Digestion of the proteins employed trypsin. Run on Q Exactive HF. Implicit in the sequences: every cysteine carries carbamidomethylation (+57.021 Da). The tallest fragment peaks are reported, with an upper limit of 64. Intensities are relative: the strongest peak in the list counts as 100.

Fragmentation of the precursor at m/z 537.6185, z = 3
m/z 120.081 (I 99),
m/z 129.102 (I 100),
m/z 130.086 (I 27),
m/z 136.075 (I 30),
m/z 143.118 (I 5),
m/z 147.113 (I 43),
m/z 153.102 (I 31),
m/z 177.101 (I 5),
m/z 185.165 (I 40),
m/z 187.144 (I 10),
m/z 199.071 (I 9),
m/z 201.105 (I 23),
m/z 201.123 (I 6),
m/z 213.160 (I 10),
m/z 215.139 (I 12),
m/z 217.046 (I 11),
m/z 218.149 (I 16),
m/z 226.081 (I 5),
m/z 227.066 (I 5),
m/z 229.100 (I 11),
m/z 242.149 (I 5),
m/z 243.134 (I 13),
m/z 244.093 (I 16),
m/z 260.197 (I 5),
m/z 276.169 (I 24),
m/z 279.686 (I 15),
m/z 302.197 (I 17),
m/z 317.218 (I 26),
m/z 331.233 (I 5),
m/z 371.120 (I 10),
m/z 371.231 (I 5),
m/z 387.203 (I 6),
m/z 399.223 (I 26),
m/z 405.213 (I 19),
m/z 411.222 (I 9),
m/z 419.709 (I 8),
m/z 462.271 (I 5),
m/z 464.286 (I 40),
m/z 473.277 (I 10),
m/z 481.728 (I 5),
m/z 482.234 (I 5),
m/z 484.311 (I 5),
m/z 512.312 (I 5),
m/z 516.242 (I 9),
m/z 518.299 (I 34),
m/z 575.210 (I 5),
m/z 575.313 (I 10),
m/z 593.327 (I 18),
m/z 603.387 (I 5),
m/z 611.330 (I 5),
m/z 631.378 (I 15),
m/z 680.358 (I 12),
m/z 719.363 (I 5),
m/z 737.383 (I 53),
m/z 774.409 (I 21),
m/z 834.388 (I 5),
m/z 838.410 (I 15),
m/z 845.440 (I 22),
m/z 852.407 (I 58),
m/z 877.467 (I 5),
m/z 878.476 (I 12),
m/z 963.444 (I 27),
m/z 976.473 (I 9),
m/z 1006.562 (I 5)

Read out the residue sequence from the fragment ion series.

For precursor m/z 537.6185 and charge 3+: neutral mass 1609.834 Da.

y ions in order from the C-terminus, measured from water plus a proton (19.018):
y1 147.113: +128.095 = K
y2 260.197: +113.084 = L/I
y3 317.218: +57.021 = G
y4 464.286: +147.068 = F
y5 593.327: +129.041 = E
y6 680.358: +87.031 = S
y7 737.383: +57.025 = G
y8 852.407: +115.024 = D
Interval from the last y ion to the full peptide (MH+): 758.43 = a stretch of undetermined residues

b ions read from the N-terminal end; the starting point is a proton (1.007):
b2 276.169: +275.162 = possibly F + K (order not shown)
b3 405.213: +129.044 = E
b4 518.299: +113.086 = L/I
b5 631.378: +113.079 = L/I

b 631.378 plus y 852.407 differs from the neutral mass plus two protons by 128.06 = Q

These singly charged ions give only part of the sequence: [275.162 Da]ELLQDGSEFGLK. Read L as L or I.

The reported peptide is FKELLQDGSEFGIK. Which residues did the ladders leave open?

275.162: FK, 275.163 by calculation
The peptide's calculated mass is 1609.835 Da.

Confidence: 99%
Peak identities: y1-H2O 129.102 | immonium F 120.081 | y8 852.407 | y7 737.383 | y1 147.113 | y4 464.286 | b4 518.299 | y9-NH3 963.444 | y1-NH3 130.086 | y3 317.218 | b2 276.169 | b3 405.213 | y5 593.327 | int QD 244.093 | b5 631.378 | int EL 243.134 | int EL-CO 215.139 | y6 680.358 | y5-H2O 575.313 | b3-H2O 387.203 | y7-H2O 719.363 | y9-H2O²⁺ 13C 482.234 | a5 603.387 | y2 260.197 | y9-H2O²⁺ 481.728 | y8-H2O 834.388 | int KELL 484.311 | int LQ 242.149 | int KEL 371.231